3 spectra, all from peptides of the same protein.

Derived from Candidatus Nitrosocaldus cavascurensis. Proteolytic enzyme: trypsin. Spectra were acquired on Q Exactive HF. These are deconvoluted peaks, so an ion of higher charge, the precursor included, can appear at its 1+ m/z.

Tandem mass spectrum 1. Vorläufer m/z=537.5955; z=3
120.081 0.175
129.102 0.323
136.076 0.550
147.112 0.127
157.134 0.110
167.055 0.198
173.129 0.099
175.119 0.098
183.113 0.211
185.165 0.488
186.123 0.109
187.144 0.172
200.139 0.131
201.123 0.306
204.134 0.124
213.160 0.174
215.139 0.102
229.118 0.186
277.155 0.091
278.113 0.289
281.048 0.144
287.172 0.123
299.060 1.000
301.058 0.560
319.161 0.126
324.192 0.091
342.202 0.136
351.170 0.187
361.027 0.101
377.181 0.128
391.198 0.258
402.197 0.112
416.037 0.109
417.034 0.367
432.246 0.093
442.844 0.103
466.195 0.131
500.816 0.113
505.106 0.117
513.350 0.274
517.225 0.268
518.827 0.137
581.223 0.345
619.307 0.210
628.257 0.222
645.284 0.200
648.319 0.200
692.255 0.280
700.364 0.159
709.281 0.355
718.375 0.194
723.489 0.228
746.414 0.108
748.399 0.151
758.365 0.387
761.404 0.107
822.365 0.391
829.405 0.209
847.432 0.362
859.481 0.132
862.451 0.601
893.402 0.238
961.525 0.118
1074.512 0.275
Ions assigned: 147.112 (y1+ +K), 351.170 (y3+ +GM(+15.99)), 466.195 (y4+ +D), 581.223 (y5+ +D), 709.281 (y6+ +Q), 822.365 (y7+ +L), 893.402 (y8+ +A), 229.118 (b2+ +EV), 342.202 (b3+ +I), 619.307 (b5+ +YN), 718.375 (b6+ +V), 129.102 (y1-H2O+), 287.172 (y3-CH4SO+), 402.197 (y4-CH4SO+), 517.225 (y5-CH4SO+), 645.284 (y6-CH4SO+), 692.255 (y6-NH3+), 758.365 (y7-CH4SO+), 829.405 (y8-CH4SO+), 324.192 (b3-H2O+), 700.364 (b6-H2O+), 201.123 (a2+), 377.181 (internal-YNV), 391.198 (internal-IYN), 136.076 (immonium Y)
Proposed peptides: {"EVIYNVALQDDGM(+15.99)K": 0.98}

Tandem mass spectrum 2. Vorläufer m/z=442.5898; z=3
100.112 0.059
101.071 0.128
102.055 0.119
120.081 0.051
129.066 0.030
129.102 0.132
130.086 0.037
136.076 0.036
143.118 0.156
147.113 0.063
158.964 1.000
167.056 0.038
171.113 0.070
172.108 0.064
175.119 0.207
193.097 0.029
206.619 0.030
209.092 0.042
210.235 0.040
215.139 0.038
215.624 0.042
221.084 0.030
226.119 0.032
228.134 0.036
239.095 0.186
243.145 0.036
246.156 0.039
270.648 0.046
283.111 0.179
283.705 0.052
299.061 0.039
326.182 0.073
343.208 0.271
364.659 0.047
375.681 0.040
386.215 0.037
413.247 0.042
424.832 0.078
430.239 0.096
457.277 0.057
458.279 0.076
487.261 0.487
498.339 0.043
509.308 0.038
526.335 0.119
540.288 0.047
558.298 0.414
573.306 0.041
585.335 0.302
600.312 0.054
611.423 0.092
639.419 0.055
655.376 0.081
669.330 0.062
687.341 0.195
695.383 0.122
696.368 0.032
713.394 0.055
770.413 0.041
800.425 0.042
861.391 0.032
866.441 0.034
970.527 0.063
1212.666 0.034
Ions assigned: 175.119 (y1+ +R), 246.156 (y2+ +A), 343.208 (y3+ +P), 172.108 (y3++), 430.239 (y4+ +S), 215.624 (y4++), 487.261 (y5+ +G), 558.298 (y6+ +A), 687.341 (y7+ +E), 800.425 (y8+ +L), 970.527 (y10+ +GL), 1212.666 (y12+ +NK), 228.134 (b2+ +IN), 413.247 (b4+ +KG), 526.335 (b5+ +L), 639.419 (b6+ +L), 326.182 (y3-NH3+), 206.619 (y4-H2O++), 540.288 (y6-H2O+), 270.648 (y6-H2O++), 669.330 (y7-H2O+), 509.308 (b5-NH3+), 498.339 (a5+), 611.423 (a6+), 102.055 (immonium E)
Proposed peptides: {"INKGLLEAGSPAR": 0.99}

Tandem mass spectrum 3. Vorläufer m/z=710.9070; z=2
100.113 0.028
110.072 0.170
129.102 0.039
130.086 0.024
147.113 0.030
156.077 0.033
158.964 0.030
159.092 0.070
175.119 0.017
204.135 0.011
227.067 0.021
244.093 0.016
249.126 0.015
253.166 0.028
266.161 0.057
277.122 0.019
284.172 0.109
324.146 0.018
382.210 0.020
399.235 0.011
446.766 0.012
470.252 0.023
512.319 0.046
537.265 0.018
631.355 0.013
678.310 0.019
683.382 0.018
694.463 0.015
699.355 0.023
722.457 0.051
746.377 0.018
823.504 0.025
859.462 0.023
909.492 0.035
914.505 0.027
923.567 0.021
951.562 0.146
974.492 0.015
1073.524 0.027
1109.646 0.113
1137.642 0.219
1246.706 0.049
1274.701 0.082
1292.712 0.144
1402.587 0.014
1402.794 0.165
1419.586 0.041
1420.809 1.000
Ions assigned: 147.113 (y1+ +K), 284.172 (y2+ +H), 470.252 (y3+ +W), 699.355 (y5+ +TQ), 909.492 (y7+ +PI), 399.235 (b3+ +IRE), 512.319 (b4+ +L), 722.457 (b6+ +PI), 823.504 (b7+ +T), 951.562 (b8+ +Q), 1137.642 (b9+ +W), 1274.701 (b10+ +H), 129.102 (y1-H2O+), 130.086 (y1-NH3+), 266.161 (y2-H2O+), 253.166 (b2-NH3+), 382.210 (b3-NH3+), 694.463 (a6+), 923.567 (a8+), 1109.646 (a9+), 1246.706 (a10+), 1420.809 (parent+), 110.072 (immonium H), 159.092 (immonium W)
Proposed peptides: {"IRELPITQWHK": 0.99}

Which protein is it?
Uncharacterized protein (NCAV_1162, A0A2K5ARU7).

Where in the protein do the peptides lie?
INKGLLEAGSPAR (89-101), EVIYNVALQDDGMK (107-120), IRELPITQWHK (215-225).

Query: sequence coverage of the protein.
The coverage comes to 38 of 354 residues, or 11%.